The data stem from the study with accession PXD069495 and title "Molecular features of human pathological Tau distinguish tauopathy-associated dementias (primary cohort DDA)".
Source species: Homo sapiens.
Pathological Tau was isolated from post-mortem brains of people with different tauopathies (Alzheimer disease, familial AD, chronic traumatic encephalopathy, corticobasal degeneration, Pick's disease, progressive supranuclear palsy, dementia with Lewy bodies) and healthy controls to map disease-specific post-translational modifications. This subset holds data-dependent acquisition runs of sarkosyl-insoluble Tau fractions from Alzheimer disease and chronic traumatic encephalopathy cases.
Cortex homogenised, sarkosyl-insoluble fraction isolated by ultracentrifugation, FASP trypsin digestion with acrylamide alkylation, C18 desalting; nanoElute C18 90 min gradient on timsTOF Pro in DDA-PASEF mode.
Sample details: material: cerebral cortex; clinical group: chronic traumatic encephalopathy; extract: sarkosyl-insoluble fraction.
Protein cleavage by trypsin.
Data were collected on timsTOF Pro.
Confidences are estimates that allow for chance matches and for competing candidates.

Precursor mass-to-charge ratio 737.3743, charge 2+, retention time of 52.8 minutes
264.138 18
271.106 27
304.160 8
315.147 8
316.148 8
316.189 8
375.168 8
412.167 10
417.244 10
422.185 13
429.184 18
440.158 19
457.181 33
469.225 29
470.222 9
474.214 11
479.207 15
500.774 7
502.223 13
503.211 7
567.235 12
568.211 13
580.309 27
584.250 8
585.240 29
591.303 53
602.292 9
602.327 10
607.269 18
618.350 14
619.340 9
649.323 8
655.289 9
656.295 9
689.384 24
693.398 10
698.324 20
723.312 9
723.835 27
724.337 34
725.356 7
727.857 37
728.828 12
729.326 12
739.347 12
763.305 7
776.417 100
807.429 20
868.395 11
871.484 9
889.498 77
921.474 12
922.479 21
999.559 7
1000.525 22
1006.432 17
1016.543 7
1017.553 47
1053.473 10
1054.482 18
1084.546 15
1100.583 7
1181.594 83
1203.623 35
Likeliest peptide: [+27.9949]-NQWQLSADDLKK
Conf.: more likely than not, 80%
Fragment assignments: b2+ (271.106), internal-QW (315.147), a3+ (429.184), b3-NH3+ (440.158), b3+ (457.181), y9-NH3++ (500.774), b4-H2O+ (567.235), b4-NH3+ (568.211), b4+ (585.240), y10++ (602.327), y5+ (618.350), y6+ (689.384), b5+ (698.324), y7+ (776.417), y8-H2O+ (871.484), y8+ (889.498), y9-H2O+ (999.559), y9-NH3+ (1000.525), y9+ (1017.553), y10+ (1203.623)